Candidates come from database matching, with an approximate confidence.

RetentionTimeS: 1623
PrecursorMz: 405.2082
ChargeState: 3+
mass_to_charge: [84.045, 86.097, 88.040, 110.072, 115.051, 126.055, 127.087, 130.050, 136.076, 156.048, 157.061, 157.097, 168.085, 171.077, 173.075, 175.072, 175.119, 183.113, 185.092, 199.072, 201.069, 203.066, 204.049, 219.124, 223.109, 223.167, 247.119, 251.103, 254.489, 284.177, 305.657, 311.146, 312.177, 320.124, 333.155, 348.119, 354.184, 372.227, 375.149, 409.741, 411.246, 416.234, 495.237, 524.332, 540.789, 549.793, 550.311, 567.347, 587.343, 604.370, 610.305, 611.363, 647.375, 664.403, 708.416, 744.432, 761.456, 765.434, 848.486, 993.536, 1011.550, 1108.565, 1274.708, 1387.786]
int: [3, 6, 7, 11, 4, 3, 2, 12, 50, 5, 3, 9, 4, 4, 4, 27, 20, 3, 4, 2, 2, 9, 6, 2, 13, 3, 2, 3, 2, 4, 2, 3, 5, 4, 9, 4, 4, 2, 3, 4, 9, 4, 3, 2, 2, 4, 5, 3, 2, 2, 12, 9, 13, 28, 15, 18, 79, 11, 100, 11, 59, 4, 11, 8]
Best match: DSYSPPHVRR, 99%
PTMs: none; Monoisotopic mass: 1212.6000 Da; Precursor mass error: +2.3 ppm; Matched intensity: 71%; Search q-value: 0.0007; Order not fixed by the main ion series: H7-R9
Peak assignments: 88.040: a1 | 110.072: H immonium | 136.076: Y immonium | 157.097: internal SP-CO | 175.072: a2 | 175.119: y1 | 185.092: internal SP | 203.066: b2 | 223.109: internal SY-CO | 251.103: internal SY | 284.177: y4 2+ | 348.119: b3-H2O | 416.234: y7-NH3 2+ | 540.789: y9-H2O 2+ | 549.793: y9 2+ | 567.347: y4 | 587.343: internal PPHVR | 647.375: y5-NH3 | 664.403: y5 | 744.432: y6-NH3 | 761.456: y6 | 848.486: y7 | 993.536: y8-H2O | 1011.550: y8

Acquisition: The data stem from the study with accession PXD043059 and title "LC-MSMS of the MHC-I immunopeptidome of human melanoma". Sample source (organism): Homo sapiens. The sample: extract: MHC class I immunoprecipitated peptides. No protease digestion was performed before the peptides were measured. Spectra were acquired on orbitrap.